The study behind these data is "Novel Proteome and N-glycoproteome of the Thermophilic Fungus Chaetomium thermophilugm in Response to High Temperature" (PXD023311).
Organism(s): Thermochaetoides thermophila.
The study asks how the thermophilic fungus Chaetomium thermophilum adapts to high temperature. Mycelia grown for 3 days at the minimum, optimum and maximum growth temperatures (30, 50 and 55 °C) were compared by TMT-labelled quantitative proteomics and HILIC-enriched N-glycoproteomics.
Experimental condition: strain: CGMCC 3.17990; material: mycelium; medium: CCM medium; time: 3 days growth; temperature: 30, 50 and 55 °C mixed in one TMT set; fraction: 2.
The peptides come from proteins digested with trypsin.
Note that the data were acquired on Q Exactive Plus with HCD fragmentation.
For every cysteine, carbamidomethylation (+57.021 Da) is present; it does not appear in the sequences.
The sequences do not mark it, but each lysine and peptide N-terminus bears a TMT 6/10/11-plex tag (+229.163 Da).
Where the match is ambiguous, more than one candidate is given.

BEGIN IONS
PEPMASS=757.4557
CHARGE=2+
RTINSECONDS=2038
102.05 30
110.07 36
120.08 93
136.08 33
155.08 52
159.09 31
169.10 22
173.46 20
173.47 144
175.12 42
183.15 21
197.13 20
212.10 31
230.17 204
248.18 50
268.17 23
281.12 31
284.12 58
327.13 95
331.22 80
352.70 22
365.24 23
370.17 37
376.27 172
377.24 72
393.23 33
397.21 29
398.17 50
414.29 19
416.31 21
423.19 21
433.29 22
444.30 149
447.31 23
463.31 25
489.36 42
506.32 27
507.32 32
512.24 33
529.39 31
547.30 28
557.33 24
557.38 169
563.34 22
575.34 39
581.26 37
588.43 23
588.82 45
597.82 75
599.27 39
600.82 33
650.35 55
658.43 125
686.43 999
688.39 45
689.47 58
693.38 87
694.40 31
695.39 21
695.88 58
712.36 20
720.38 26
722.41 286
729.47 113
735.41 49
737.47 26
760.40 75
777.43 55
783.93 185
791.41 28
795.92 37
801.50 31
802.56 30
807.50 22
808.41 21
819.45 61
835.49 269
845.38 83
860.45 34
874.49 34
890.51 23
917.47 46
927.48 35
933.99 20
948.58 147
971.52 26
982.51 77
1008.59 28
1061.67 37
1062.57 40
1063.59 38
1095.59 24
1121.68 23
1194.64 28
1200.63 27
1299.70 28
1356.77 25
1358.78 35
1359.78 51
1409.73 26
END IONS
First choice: YLGVDLFTK, probability 90%
Chemical formula: C67[13C]8H118N12[15N]2O18 | Calculated monoisotopic mass: 1512.8958 Da | Precursor mass error: +0.7 ppm | Matched intensity: 12% | Backbone bonds with an ion: 5 of 8 | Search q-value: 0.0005 | Taxon: Chaetomium thermophilum | Precursor neutral mass: 1512.897 Da | Stretches of unproven order: V4-D5, L6-T8
Matched peaks: 230.17 (tag ion); 376.27 (y1); 120.08 (imm F); 777.43 (b5); 393.23 (b1); 136.08 (imm Y); 1008.59 (y7); 506.32 (b2); 737.47 (y4); 1121.68 (y8); 365.24 (a1); 563.34 (b3)